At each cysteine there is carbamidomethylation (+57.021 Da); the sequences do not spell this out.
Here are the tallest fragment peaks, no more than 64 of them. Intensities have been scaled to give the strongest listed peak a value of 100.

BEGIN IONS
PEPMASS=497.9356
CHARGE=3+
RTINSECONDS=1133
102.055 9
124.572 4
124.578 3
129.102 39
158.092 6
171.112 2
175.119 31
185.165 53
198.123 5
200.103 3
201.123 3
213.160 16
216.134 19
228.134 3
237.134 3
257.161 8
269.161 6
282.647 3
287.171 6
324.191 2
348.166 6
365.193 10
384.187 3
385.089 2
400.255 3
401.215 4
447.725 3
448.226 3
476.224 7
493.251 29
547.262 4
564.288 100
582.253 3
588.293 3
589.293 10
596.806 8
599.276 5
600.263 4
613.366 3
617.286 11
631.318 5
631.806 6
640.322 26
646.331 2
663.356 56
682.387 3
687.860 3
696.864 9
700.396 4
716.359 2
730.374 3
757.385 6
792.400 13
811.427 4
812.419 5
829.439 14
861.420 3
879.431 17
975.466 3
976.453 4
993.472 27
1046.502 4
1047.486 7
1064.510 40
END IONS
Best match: VLSKANSEVAQW[+3.9949]R (probable, 90%)
Modified residues: oxidation to kynurenine on W12
Calculated mass: 1490.7841 Da
Error: +0.6 ppm
Share of listed intensity explained: 84%
Cleavages seen: 12 of 12
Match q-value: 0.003
Explained peaks:
y(1) 175.119
y(2) 365.193
y(3) 493.251
y(4) 564.288
y(4)++ 282.647
y(5) 663.356
y(6) 792.400
y(7) 879.431
y(8) 993.472
y(9) 1064.510
y(10)++ 596.806
y(11)++ 640.322
y(12)++ 696.864
b(2) 213.160
b(6) 613.366
b(7) 700.396
b(8) 829.439
y(1)-NH3 158.092
y(2)-NH3 348.166
y(3)-NH3 476.224
y(4)-NH3 547.262
y(5)-NH3 646.331
y(7)-H2O 861.420
y(8)-H2O 975.466
y(8)-NH3 976.453
y(9)-H2O 1046.502
y(9)-NH3 1047.486
y(10)-NH3++ 588.293
y(11)-H2O++ 631.318
y(11)-NH3++ 631.806
y(12)-H2O++ 687.860
b(7)-H2O 682.387
b(8)-H2O 811.427
b(8)-NH3 812.419
a(2) 185.165
internal VA 171.112
internal SK-H2O 198.123
internal AQ 200.103
internal LS 201.123
internal SK 216.134
internal SKA-H2O 269.161
internal SKA 287.171
internal LSKA 400.255
internal SKAN 401.215
immonium E 102.055

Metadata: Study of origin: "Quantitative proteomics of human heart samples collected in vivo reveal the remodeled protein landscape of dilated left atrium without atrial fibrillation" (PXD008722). Sample organism: Homo sapiens. Recorded for this sample: material: right atrium biopsy; clinical group: mitral valve regurgitation; fraction: 7. Digestion: trypsin. Setup: Q Exactive, HCD.